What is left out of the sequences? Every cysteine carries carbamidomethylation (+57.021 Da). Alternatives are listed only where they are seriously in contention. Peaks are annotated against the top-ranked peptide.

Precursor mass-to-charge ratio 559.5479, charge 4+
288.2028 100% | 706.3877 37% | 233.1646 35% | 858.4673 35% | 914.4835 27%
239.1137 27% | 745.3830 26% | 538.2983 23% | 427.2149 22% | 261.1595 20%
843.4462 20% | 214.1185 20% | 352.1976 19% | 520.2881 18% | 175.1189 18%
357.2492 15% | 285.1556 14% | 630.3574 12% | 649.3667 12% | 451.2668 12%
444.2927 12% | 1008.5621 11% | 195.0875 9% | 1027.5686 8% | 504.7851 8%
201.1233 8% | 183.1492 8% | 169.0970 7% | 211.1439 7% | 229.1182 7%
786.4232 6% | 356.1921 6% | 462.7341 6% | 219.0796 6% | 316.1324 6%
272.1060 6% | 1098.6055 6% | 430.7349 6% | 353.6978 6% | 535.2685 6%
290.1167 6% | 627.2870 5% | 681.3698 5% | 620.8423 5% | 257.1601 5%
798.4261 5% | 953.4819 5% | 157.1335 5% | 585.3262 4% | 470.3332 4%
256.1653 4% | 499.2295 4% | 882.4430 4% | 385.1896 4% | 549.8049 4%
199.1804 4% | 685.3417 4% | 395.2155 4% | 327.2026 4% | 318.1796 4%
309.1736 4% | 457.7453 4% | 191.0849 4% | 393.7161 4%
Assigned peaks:
y1 +R	175.1189
y2 +I	288.2028
y5 +FVD	649.3667
y6 +H	786.4232
y6++	393.7161
y7 +G	843.4462
y8 +A	914.4835
y8++	457.7453
y9 +I	1027.5686
y10 +A	1098.6055
y10++	549.8049
y11++ +A	585.3262
y12++ +A	620.8423
b2 +TH	239.1137
b3 +L	352.1976
b4 +V	451.2668
b5 +S	538.2983
b6++ +P	318.1796
b7 +A	706.3877
b7++	353.6978
b8++ +M(ox)	427.2149
b9++ +A	462.7341
b5-H2O	520.2881
b6-H2O++	309.1736
PA internal	169.0970
AM(ox)-CO internal	191.0849
GH internal	195.0875
DI-CO internal	201.1233
AAA internal	214.1185
AM(ox) internal	219.0796
DI internal	229.1182
AAI internal	256.1653
AAAA internal	285.1556
PAM(ox) internal	316.1324
AAAI internal	327.2026
HFVD internal	499.2295
Proposed peptide: THLVSPAM(ox)AAAAAIAGHFVDIR
Confidence in the match: 0.99
Not ruled out: -
Monoisotopic mass: 2234.1630 Da
Error: -0.2 ppm
Intensity explained: 64%
Protein's organism: Aliivibrio salmonicida
Measured neutral mass: 2234.162 Da
Probable second peptide in the scan: MASLIQSGLDLTPIITHHYK/4 at m/z 560.30, with b3 290.1167, y5 685.3417, y6 798.4261, y8 1008.5621

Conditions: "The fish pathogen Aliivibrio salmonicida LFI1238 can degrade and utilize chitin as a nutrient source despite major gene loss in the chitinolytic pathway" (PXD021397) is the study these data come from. The sample analysed here came from Aliivibrio salmonicida LFI1238. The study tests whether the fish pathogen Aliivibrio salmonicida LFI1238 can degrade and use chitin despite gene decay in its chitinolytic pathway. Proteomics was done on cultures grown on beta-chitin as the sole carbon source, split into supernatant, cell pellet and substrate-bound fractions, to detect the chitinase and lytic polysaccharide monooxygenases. Experimental condition: strain: LFI1238; medium: minimal medium with 1% beta-chitin as sole carbon source; time: mid-exponential phase. The proteins were cleaved with trypsin. Run on Q Exactive, fragmented with HCD.